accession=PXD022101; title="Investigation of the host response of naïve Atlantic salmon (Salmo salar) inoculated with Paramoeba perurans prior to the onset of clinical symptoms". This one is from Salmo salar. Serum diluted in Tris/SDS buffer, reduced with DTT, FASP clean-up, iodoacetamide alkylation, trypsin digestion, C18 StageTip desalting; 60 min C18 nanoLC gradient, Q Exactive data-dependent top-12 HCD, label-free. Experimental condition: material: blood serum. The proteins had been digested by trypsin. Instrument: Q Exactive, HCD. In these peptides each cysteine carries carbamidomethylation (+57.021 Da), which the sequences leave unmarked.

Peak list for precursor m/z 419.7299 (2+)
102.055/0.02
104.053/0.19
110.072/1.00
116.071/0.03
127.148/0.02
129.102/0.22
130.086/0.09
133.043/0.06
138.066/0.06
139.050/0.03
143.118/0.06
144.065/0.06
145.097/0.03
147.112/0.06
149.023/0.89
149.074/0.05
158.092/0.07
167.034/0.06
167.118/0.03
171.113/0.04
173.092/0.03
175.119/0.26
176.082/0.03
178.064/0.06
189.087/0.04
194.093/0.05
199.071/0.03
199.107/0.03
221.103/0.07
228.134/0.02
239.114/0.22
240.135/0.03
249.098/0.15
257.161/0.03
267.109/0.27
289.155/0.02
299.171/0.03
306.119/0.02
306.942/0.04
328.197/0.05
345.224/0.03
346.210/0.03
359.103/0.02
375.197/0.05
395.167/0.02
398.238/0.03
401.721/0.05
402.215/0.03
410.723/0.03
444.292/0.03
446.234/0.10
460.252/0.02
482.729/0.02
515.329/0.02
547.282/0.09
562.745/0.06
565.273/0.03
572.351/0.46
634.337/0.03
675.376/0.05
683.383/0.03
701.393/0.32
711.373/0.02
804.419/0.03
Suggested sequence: HEGAVAVR, probability 99%
Mass error: -0.5 ppm | Intensity explained: 53% | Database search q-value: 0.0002 | Source protein: Vitamin K-dependent protein S isoform X1 (LOC106612582, A0A1S3SYC9) | Protein's organism: Salmo salar | Neutral mass: 837.445 Da | Order taken from the database: none
Labelled peaks: 110.072 (imm. H), 572.351 (y6), 701.393 (y7), 267.109 (b2), 175.119 (y1), 239.114 (a2), 249.098 (b2-H2O), 158.092 (y1-NH3), 143.118 (internal AV-CO), 328.197 (y3-NH3), 171.113 (internal AV), 299.171 (internal GAVA), 565.273 (b6), 410.723 (precursor-H2O²⁺), 345.224 (y3), 444.292 (y4), 257.161 (y2-NH3), 683.383 (y7-H2O), 395.167 (b4), 102.055 (imm. E), 306.119 (b3-H2O), 228.134 (internal GAV), 515.329 (y5)